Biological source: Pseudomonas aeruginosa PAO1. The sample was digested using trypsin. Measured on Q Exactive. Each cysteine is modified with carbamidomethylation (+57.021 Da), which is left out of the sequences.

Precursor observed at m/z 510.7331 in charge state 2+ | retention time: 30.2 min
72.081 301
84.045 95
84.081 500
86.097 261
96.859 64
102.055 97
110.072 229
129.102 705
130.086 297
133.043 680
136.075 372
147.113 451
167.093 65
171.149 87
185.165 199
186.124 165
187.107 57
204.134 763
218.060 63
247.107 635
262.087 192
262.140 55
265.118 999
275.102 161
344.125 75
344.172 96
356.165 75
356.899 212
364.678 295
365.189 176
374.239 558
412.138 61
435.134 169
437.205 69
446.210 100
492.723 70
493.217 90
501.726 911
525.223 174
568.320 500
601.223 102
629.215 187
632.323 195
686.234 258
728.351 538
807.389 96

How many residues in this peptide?
The peptide has 9 residues.

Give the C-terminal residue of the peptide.
Lysine, written K.

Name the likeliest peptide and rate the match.
EYCGHGIGK (prob. 0.99)

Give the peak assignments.
y1+ (147.113), y2+ (204.134), y4+ (374.239), y6+ (568.320), y7+ (728.351), y7++ (364.678), y8++ (446.210), y1-H2O+ (129.102), y1-NH3+ (130.086), y2-H2O+ (186.124), y2-NH3+ (187.107), y7-NH3++ (356.165), b2-H2O+ (275.102), b3-H2O+ (435.134), b5-H2O+ (629.215), b6-H2O+ (686.234), a1+ (102.055), a2+ (265.118), precursor-H2O++ (501.726), internal CG (218.060), internal CGHG (412.138), imm(E-H2O) (84.045), imm(K-NH3) (84.081), imm(L/I) (86.097), imm(H) (110.072), imm(C(cam)) (133.043), imm(Y) (136.075)

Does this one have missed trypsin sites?
None present.